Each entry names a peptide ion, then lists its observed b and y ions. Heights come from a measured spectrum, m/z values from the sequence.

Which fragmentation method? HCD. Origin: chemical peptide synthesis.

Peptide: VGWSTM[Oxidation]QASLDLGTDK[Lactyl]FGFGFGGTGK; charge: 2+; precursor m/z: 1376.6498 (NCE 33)
#1 147.113=91 (y1)
#2 157.097=27 (b2)
#3 204.134=149 (y2)
#4 305.182=101 (y3)
#5 343.176=60 (b3)
#6 362.203=204 (y4)
#7 419.225=525 (y5)
#8 430.208=64 (b4)
#9 566.293=310 (y6)
#10 623.315=882 (y7)
#11 678.292=59 (b6)
#12 770.383=263 (y8)
#13 806.350=61 (b7)
#14 827.405=1000 (y9)
#15 877.387=88 (b8)
#16 974.473=586 (y10)
#17 1174.589=382 (y11)
#18 1192.530=75 (b11)
#19 1289.616=167 (y12)
#20 1390.664=92 (y13)
#21 1447.685=461 (y14)
#22 1560.769=265 (y15)
#23 1675.796=174 (y16)
#24 1788.880=83 (y17)
#25 1875.912=148 (y18)
#26 1946.949=69 (y19)

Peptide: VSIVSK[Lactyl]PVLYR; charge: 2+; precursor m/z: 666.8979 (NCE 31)
#1 175.119=617 (y1)
#2 187.108=279 (b2)
#3 300.192=299 (b3)
#4 338.182=118 (y2)
#5 392.234=151 (b7²⁺)
#6 399.260=92 (b4)
#7 424.255=44 (y6²⁺)
#8 467.771=50 (y7²⁺)
#9 498.310=18 (b9²⁺)
#10 550.335=59 (y4)
#11 573.848=19 (y9²⁺)
#12 647.388=794 (y5)
#13 686.408=28 (b6)
#14 847.504=168 (y6)
#15 934.536=1000 (y7)
#16 1033.604=602 (y8)
#17 1146.688=115 (y9)

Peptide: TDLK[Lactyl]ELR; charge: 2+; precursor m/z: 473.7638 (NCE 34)
#1 175.119=521 (y1)
#2 217.082=417 (b2)
#3 288.203=378 (y2)
#4 309.184=52 (y4²⁺)
#5 330.166=94 (b3)
#6 365.727=107 (y5²⁺)
#7 417.246=520 (y3)
#8 617.362=1000 (y4)
#9 730.446=973 (y5)
#10 845.473=418 (y6)

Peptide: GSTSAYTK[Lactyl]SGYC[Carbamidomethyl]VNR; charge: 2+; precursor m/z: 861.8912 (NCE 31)
#1 145.061=159 (b2)
#2 175.119=1000 (y1)
#3 246.108=68 (b3)
#4 289.162=763 (y2)
#5 333.140=578 (b4)
#6 388.230=374 (y3)
#7 668.289=304 (b7)
#8 768.346=651 (y6)
#9 855.378=438 (y7)
#10 868.405=201 (b8)
#11 1055.494=494 (y8)

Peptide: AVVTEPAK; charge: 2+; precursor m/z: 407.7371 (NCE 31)
#1 147.113=620 (y1)
#2 171.113=514 (b2)
#3 218.150=45 (y2)
#4 270.181=96 (b3)
#5 315.203=630 (y3)
#6 322.684=33 (y6²⁺)
#7 372.219=391 (y7²⁺)
#8 444.245=80 (y4)
#9 500.271=12 (b5)
#10 545.293=333 (y5)
#11 597.324=26 (b6)
#12 644.361=1000 (y6)
#13 743.430=25 (y7)

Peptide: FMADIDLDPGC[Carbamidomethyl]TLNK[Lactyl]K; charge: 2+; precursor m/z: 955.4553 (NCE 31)
#1 147.113=746 (y1)
#2 279.116=1000 (b2)
#3 347.229=429 (y2)
#4 350.153=302 (b3)
#5 461.272=375 (y3)
#6 465.180=635 (b4)
#7 552.771=92 (y9²⁺)
#8 574.356=163 (y4)
#9 578.264=227 (b5)
#10 666.827=45 (y11²⁺)
#11 675.404=208 (y5)
#12 693.291=108 (b6)
#13 892.456=170 (y7)
#14 1104.535=41 (y9)
#15 1235.507=24 (b11)
#16 1332.646=30 (y11)

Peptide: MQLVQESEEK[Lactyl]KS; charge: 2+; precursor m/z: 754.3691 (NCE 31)
#1 234.145=93 (y2)
#2 260.106=1000 (b2)
#3 373.190=378 (b3)
#4 434.261=141 (y3)
#5 472.259=89 (b4)
#6 563.304=93 (y4)
#7 568.278=4 (y9²⁺)
#8 600.317=39 (b5)
#9 692.346=88 (y5)
#10 729.360=13 (b6)
#11 779.378=213 (y6)
#12 908.421=90 (y7)
#13 945.435=21 (b8)
#14 1036.479=177 (y8)
#15 1135.548=129 (y9)
#16 1248.632=178 (y10)
#17 1274.593=16 (b10)

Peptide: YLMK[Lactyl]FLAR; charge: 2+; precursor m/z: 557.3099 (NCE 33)
#1 175.119=178 (y1)
#2 246.156=93 (y2)
#3 277.155=158 (b2)
#4 359.240=65 (y3)
#5 419.236=67 (y6²⁺)
#6 506.309=279 (y4)
#7 706.425=386 (y5)
#8 837.465=1000 (y6)
#9 950.549=171 (y7)

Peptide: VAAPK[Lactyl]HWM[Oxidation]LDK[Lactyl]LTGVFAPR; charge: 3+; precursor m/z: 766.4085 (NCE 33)
#1 171.113=680 (b2)
#2 175.119=138 (y1)
#3 242.150=142 (b3)
#4 272.172=141 (y2)
#5 343.209=112 (y3)
#6 490.277=402 (y4)
#7 589.346=127 (y5)
#8 646.367=717 (y6)
#9 676.378=65 (b6)
#10 719.363=42 (b11²⁺)
#11 747.415=1000 (y7)
#12 860.499=470 (y8)
#13 862.457=61 (b7)
#14 879.953=110 (y14²⁺)
#15 980.011=42 (y15²⁺)
#16 1009.492=42 (b8)
#17 1028.538=190 (y16²⁺)
#18 1060.615=175 (y9)
#19 1064.056=98 (y17²⁺)
#20 1099.575=33 (y18²⁺)
#21 1122.576=59 (b9)
#22 1175.642=104 (y10)
#23 1237.603=133 (b10)
#24 1288.726=89 (y11)
#25 1437.719=53 (b11)
#26 1621.841=35 (y13)